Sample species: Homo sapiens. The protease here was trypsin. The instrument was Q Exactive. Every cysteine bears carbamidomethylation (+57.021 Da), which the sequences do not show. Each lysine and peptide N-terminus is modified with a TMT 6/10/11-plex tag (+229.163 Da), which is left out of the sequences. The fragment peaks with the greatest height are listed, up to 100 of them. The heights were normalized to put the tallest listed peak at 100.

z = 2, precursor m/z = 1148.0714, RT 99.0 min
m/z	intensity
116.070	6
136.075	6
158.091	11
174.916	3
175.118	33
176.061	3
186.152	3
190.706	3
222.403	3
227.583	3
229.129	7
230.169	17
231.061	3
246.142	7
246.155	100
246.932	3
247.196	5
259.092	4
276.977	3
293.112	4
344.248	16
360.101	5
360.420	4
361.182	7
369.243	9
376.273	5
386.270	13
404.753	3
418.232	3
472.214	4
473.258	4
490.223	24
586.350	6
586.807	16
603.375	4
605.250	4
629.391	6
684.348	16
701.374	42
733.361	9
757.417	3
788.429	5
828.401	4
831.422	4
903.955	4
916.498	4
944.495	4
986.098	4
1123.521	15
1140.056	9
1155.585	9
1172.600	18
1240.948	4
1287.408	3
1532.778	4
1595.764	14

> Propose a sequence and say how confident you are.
{"RAEDGSVIDYELIDQ(deam)DAR": "secure"}

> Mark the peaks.
136.08 imm. Y | 158.09 y(1)-NH3 | 175.12 y(1) | 229.13 y(2)-NH3 | 230.17 intact tag | 246.16 y(2) | 293.11 int YE | 360.10 int DQ(deam)D | 361.18 y(3) | 386.27 b(1) | 472.21 y(4)-H2O | 490.22 y(4) | 586.35 b(3) | 586.81 b(9)^2 | 605.25 y(5) | 684.35 b(4)-NH3 | 701.37 b(4) | 828.40 b(6)-NH3 | 831.42 y(7) | 916.50 a(7) | 944.50 b(7) | 1123.52 y(9) | 1155.59 b(9)-NH3 | 1172.60 b(9)

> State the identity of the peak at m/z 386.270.
That peak, m/z 386.270, is b(1): the first residue (R), charge 1+.